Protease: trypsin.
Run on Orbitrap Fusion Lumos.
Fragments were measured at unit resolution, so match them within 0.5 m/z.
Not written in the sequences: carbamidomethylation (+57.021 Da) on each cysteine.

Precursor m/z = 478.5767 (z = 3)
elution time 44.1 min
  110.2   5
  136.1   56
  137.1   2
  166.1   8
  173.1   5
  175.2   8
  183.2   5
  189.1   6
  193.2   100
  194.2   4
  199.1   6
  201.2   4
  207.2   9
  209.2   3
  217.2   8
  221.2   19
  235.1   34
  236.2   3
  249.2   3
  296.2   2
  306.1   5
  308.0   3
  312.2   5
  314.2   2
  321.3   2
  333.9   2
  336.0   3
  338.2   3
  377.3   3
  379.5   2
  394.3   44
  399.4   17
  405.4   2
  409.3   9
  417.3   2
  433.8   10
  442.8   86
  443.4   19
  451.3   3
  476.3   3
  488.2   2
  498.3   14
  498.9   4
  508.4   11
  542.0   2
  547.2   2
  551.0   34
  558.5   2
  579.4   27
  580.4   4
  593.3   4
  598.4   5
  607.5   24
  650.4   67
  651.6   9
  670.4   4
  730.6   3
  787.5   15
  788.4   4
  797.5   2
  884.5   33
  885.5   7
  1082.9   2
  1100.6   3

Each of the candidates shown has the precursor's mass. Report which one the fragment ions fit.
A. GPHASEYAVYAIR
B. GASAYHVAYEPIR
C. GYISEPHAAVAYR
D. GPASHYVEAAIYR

Choice C (GYISEPHAAVAYR).

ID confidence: 99%
Annotation: 175.2 y1; 338.2 y2; 409.3 y3; 508.4 y4; 579.4 y5; 650.4 y6; 787.5 y7; 394.3 y7(2+); 884.5 y8; 442.8 y8(2+); 1100.6 y10; 551.0 y10(2+); 607.5 y11(2+); 221.2 b2; 433.8 y8-18(2+); 498.3 y9-18(2+); 598.4 y11-18(2+); 399.4 y11-18(3+); 193.2 a2; 110.2 immonium H; 136.1 immonium Y; 580.4 y5 M+1; 651.6 y6 M+1; 788.4 y7 M+1; 885.5 y8 M+1